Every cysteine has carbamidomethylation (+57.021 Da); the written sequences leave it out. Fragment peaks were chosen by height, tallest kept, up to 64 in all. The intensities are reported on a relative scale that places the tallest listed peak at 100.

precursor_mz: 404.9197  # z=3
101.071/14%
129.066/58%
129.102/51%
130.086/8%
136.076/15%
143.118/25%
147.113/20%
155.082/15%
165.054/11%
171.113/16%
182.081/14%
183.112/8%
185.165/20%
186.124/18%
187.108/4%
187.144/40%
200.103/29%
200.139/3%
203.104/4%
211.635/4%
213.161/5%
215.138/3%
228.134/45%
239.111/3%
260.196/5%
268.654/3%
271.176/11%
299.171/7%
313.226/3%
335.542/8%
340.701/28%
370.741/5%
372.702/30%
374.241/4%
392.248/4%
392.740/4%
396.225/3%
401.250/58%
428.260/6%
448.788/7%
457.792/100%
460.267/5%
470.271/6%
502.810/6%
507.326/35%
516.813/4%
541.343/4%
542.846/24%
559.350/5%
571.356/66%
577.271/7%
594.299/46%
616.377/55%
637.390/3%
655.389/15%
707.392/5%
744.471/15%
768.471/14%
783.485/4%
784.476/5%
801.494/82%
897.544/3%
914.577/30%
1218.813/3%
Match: AGAVIGKGGKNIK
Match confidence: 0.99
Other candidates: none in contention
Mods: none
Elemental formula: C53H97N17O15
Matched intensity: 70%
Neutral mass: 1211.737 Da
Residues the ladder does not order: G9-K10
Peak labels: 147.113 y1+, 260.196 y2+, 374.241 y3+, 559.350 y5+, 616.377 y6+, 744.471 y7+, 801.494 y8+, 401.250 y8++, 914.577 y9+, 457.792 y9++, 507.326 y10++, 542.846 y11++, 571.356 y12++, 129.066 b2+, 200.103 b3+, 299.171 b4+, 129.102 y1-H2O+, 130.086 y1-NH3+, 392.740 y8-NH3++, 897.544 y9-NH3+, 101.071 a2+, 271.176 a4+, 143.118 int(AV-CO), 171.113 int(AV), 185.165 int(VI-CO), 186.124 int(GK), 200.139 int(NI-CO), 213.161 int(VI), 228.134 int(NI)

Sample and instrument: Sample source (organism): Homo sapiens. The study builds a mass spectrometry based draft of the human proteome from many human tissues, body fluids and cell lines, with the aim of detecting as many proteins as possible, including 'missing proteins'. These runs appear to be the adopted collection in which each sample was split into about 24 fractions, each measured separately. Acquired with HCD fragmentation.